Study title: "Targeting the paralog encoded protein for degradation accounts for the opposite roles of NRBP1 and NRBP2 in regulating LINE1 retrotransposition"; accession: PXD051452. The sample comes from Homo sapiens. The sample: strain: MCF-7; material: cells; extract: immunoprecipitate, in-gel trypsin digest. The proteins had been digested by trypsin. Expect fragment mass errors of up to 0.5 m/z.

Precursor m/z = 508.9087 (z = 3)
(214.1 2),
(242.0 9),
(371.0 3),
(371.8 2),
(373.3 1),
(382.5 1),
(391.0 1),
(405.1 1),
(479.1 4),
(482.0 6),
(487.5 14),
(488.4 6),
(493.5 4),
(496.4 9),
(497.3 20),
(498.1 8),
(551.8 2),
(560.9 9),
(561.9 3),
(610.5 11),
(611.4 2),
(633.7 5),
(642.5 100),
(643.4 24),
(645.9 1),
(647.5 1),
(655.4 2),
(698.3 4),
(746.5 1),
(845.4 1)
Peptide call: (+26.02)-SQYEVM(+15.99)AEQNRK (35%)
Precursor neutral mass: 1523.704 Da
Identified fragments: b2 at 242.0, y8-H2O^2+ at 487.5, y8^2+ at 496.4, y9^2+ at 560.9, y10^2+ at 642.5